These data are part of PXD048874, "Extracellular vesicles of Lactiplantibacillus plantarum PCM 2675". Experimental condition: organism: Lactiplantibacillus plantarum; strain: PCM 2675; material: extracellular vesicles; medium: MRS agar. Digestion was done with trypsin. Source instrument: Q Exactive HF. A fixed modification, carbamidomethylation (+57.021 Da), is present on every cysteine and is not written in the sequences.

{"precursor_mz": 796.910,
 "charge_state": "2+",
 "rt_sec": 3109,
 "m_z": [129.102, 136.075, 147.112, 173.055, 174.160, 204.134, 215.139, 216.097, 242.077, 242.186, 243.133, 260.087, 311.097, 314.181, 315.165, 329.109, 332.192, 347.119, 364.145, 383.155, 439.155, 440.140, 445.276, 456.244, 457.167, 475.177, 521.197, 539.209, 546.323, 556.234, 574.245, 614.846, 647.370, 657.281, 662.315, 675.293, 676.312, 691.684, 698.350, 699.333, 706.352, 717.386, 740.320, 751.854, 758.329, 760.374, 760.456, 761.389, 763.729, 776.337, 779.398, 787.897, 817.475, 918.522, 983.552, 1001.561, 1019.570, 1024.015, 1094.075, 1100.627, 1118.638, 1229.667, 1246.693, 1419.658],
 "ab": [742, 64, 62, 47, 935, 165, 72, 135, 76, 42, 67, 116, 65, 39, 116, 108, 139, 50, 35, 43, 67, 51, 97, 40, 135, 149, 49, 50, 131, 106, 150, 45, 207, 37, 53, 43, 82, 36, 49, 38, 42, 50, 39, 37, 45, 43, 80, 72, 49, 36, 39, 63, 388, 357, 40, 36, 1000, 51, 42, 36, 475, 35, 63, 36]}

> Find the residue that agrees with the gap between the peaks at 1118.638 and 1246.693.
The match is glutamine (Q): gap 128.055, residue mass 128.059.

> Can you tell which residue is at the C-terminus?
K = lysine.

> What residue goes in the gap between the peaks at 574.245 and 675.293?
Between the peaks lies a gap of 101.048, matching threonine (T), for which the residue mass is 101.048.

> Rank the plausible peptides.
DGSSQVTTGLTTLQGK
Reliability: 0.99

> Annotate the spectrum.
147.112 [y1] | 204.134 [y2] | 332.192 [y3] | 445.276 [y4] | 546.323 [y5] | 647.370 [y6] | 760.456 [y7] | 817.475 [y8] | 918.522 [y9] | 1019.570 [y10] | 1118.638 [y11] | 1246.693 [y12] | 173.055 [b2] | 260.087 [b3] | 347.119 [b4] | 475.177 [b5] | 574.245 [b6] | 675.293 [b7] | 776.337 [b8] | 129.102 [y1-H2O] | 314.181 [y3-H2O] | 315.165 [y3-NH3] | 1001.561 [y10-H2O] | 1100.627 [y11-H2O] | 1229.667 [y12-NH3] | 614.846 [y12-H2O++] | 242.077 [b3-H2O] | 329.109 [b4-H2O] | 457.167 [b5-H2O] | 556.234 [b6-H2O] | 657.281 [b7-H2O] | 758.329 [b8-H2O] | 787.897 [parent-H2O++] | 215.139 [internal LT] | 216.097 [internal SQ]